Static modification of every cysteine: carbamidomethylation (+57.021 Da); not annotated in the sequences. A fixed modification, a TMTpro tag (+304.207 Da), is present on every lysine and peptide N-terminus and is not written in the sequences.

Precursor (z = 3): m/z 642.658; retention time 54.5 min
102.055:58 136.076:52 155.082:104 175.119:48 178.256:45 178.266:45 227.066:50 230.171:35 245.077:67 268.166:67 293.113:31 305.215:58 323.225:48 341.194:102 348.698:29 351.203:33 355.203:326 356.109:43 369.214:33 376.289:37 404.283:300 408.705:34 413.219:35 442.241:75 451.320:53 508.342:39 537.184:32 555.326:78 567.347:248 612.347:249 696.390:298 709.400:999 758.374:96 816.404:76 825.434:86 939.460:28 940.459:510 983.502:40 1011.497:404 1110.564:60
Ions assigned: {"175.12": "y(1)", "816.40": "y(7)", "408.71": "y(7)^2+", "404.28": "b(1)", "567.35": "b(2)", "696.39": "b(3)", "825.43": "b(4)", "940.46": "b(5)", "1011.50": "b(6)", "1110.56": "b(7)", "376.29": "a(1)", "983.50": "a(6)", "227.07": "internal ED-H2O", "245.08": "internal ED", "293.11": "internal YE", "369.21": "internal GLTP", "537.18": "internal YEED", "102.06": "immonium E", "136.08": "immonium Y", "305.22": "cleaved tag"}
Top candidate: VYEEDAVP[+15.9949]GLTPCR (moderate)
Observed mass: 1924.952 Da

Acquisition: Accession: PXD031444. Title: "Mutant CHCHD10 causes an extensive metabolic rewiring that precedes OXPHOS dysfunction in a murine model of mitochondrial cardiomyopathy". Sample: Mus musculus. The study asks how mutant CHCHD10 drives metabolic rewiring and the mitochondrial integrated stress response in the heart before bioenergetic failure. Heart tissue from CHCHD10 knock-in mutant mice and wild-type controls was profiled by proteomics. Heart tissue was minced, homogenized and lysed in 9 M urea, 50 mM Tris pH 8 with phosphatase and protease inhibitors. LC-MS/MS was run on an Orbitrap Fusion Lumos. The protease used was trypsin. Acquisition: HCD on Orbitrap Fusion Lumos.